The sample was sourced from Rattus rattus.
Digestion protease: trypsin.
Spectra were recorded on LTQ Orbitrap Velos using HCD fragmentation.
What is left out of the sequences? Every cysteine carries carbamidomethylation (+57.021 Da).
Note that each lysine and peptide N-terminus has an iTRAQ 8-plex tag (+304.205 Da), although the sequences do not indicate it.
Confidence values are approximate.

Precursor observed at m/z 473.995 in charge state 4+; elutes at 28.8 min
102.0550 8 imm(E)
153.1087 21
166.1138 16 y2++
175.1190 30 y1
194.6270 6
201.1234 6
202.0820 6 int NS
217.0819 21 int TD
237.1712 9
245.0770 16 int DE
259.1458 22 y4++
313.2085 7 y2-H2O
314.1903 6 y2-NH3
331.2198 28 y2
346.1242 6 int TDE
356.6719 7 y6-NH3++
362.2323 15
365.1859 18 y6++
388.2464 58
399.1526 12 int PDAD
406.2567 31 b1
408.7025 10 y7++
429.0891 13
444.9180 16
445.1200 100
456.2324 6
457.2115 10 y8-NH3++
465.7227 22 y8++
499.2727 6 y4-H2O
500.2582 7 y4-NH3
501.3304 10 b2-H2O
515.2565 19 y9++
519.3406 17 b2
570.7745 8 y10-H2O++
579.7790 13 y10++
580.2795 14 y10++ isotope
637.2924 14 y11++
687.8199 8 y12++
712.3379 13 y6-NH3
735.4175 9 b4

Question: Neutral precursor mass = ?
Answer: Take the m/z, subtract 1.00728, multiply what remains by 4, and you get 1891.951 Da.

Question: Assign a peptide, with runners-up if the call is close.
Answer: {"TLTDEVNSPDADRR": "99%"}

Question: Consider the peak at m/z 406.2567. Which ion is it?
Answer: Ion b1 is the peak at m/z 406.2567: the first residue (T), charge 1+.

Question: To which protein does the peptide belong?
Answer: SWI/SNF related, matrix associated, actin dependent regulator of chromatin, subfamily c, member 2 (Smarcc2, D4A510, Rattus norvegicus), residues 276 to 289; it is shared, with other genes numbering 1.

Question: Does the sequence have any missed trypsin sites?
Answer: missed=1; after R13.